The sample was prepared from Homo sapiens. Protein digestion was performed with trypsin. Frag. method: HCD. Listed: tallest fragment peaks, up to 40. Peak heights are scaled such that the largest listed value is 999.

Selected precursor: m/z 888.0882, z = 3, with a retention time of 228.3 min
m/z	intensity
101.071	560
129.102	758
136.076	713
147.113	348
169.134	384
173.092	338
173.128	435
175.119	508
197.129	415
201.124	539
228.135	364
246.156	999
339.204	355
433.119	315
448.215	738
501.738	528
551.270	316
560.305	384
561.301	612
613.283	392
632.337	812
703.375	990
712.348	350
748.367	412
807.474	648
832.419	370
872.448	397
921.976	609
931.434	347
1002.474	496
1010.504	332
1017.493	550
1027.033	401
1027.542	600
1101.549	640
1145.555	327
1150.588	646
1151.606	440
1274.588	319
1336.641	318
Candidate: C[+57.0215]QNSKLEAAVAQSEQQGEAALSDAR at M+1
Match confidence: 90%
Modifications: carbamidomethylation on C1; Neutral mass: 2661.243 Da (M+1 peak)
Labelled peaks: 101.071 immonium Q | 173.128 int LS-CO | 175.119 y1 | 201.124 int LS | 246.156 y2 | 448.215 y4 | 501.738 b9^2 | 551.270 b10^2 | 561.301 y5 | 632.337 y6 | 703.375 y7 | 832.419 y8 | 931.434 b8 | 1002.474 b9 | 1017.493 y10 | 1101.549 b10 | 1145.555 y11 | 1274.588 y12